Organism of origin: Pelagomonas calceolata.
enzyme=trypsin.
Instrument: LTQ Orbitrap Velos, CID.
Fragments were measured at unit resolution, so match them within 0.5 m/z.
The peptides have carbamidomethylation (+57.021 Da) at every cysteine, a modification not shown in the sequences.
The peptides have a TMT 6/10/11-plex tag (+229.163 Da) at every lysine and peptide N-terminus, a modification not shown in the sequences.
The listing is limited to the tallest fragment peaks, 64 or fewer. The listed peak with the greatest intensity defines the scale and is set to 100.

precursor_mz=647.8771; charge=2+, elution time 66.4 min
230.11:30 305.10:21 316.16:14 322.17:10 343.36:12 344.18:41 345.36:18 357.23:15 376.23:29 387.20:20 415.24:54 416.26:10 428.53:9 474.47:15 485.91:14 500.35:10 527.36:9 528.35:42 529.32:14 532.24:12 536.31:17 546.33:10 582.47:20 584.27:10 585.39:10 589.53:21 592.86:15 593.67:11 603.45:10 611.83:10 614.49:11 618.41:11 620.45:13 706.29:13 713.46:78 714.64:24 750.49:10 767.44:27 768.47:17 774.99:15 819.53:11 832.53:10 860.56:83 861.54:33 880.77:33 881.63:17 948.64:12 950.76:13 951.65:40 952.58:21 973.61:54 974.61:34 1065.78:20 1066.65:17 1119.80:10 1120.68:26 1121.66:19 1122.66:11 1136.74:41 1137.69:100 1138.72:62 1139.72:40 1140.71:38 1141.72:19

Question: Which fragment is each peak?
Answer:
322.17: y2
582.47: y4
767.44: y6
951.65: y8
344.18: b1
415.24: b2
528.35: b3
713.46: b5
860.56: b6
973.61: b7
1120.68: b8
316.16: a1
387.20: a2
500.35: a3
832.53: a6
416.26: b2 M+1
529.32: b3 M+1
714.64: b5 M+1
768.47: y6 M+1
861.54: b6 M+1
952.58: y8 M+1
974.61: b7 M+1
1121.66: b8 M+1

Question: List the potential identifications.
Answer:
- NALNAFLFR (confident)